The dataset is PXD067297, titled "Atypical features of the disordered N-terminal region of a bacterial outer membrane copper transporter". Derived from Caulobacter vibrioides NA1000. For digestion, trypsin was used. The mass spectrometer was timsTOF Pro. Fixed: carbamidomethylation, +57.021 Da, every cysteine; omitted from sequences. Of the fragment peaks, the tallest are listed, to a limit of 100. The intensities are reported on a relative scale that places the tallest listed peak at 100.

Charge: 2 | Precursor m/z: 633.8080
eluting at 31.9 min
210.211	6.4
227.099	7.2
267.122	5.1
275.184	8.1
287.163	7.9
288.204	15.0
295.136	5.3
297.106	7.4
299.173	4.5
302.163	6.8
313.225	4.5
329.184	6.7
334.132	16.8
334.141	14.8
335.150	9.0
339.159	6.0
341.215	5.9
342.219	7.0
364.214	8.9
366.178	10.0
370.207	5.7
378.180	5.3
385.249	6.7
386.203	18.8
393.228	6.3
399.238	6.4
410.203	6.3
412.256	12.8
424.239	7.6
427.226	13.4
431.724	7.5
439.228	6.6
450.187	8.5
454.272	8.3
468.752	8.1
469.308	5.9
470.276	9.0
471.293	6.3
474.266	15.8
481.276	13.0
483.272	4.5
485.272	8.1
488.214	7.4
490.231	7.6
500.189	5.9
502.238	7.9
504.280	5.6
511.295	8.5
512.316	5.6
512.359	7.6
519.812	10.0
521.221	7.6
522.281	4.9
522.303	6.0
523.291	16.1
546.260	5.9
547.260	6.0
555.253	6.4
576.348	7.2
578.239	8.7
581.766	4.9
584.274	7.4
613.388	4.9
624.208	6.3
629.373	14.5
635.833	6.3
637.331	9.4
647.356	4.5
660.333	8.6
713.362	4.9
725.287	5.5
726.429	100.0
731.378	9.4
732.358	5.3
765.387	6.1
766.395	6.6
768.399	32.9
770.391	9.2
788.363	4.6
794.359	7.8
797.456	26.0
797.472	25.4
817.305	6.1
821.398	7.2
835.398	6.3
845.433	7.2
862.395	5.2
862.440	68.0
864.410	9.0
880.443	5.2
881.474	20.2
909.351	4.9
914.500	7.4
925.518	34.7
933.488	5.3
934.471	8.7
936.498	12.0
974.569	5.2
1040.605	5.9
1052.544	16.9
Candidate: ADFAPYQADLR (99%)
Modified residues: none | Mass error: -2.1 ppm | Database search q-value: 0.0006 | Taxon: Caulobacter vibrioides
Peak labels:
y2 +LR: 288.204
y4 +AD: 474.266
y6 +YQ: 765.387
y7 +P: 862.440
y7++: 431.724
y8 +A: 933.488
b3 +ADF: 334.141
b5 +AP: 502.238
y3-NH3: 386.203